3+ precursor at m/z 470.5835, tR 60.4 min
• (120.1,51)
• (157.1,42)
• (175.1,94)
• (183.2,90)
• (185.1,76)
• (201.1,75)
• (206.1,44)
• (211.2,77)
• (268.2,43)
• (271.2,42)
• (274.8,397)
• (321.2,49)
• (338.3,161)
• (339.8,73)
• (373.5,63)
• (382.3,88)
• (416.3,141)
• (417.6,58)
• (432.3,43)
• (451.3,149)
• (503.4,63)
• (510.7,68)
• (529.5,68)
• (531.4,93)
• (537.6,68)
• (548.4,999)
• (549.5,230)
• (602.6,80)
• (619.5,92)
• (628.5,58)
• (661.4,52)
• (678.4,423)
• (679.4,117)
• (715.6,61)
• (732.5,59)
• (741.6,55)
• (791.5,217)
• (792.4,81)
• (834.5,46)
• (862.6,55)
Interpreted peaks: 175.1: y1 +R; 338.3: y2 +Y; 451.3: y3 +L; 548.4: y4 +P; 274.8: y4(2+); 619.5: y5 +A; 732.5: y6 +L; 416.3: b3 +MRQ; 678.4: b5 +FD; 339.8: b5(2+); 791.5: b6 +L; 862.6: b7 +A; 157.1: y1-H2O; 321.2: y2-NH3; 531.4: y4-NH3; 271.2: b2-NH3; 120.1: Imm-F; 549.5: y4 M+1; 679.4: b5 M+1; 792.4: b6 M+1
Candidate: MRQFDLAPLYR (99%)
Theoretical neutral mass: 1408.7285 Da; Error: +0.1 ppm; Cleavages seen: 7 of 10; Source protein: Heat shock protein Hsp20 (Mchl_5016, B7KTG1); Species: Methylorubrum extorquens; Precursor neutral mass: 1408.729 Da

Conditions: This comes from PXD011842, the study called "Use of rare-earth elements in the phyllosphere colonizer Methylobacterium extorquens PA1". Sample: Methylorubrum extorquens PA1. Recorded for this sample: strain: PA1; material: bacterial cells. The protein sample was treated with trypsin for digestion. Spectra were acquired by HCD fragmentation; the instrument was Orbitrap Fusion. The fragment scans are low resolution (about ±0.5 m/z).